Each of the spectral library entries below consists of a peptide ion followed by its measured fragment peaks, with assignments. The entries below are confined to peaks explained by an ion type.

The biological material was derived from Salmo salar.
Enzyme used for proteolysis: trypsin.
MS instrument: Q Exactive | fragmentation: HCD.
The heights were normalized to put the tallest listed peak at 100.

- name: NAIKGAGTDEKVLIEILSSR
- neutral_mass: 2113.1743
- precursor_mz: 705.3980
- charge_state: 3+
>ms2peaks
158.093|27.4 = a2,
159.077|4.4 = int(GT),
175.119|13.1 = y1,
186.087|41.4 = b2,
213.160|5.4 = int(VL),
242.186|5.9 = int(IK),
243.132|8.6 = int(IE),
299.171|52.7 = b3,
332.155|7.8 = y3-17,
349.183|9.8 = y3,
575.357|24.7 = y5,
817.477|58.6 = y7,
844.457|11.4 = y16(2+),
908.513|12.5 = y17(2+),
930.561|100.0 = y8,
1029.625|48.4 = y9
Match confidence: firm

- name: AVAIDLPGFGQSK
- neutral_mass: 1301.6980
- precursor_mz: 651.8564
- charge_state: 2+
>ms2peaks
101.072|19.8 = imm. Q,
120.081|55.2 = imm. F,
129.103|100.0 = y1-18,
143.118|59.8 = a2,
147.112|10.7 = y1,
171.112|57.4 = b2,
242.151|39.6 = b3,
300.157|16.9 = int(AID),
720.365|78.6 = y7,
833.451|10.7 = y8
Match confidence: firm

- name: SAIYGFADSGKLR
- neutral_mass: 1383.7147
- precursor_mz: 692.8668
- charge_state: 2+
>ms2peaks
120.081|68.3 = imm. F,
136.076|79.0 = imm. Y,
159.077|24.4 = b2,
175.119|19.7 = y1,
272.160|30.1 = b3,
560.350|64.7 = y5,
746.415|19.4 = y7,
950.501|100.0 = y9,
1113.566|71.2 = y10
Match confidence: firm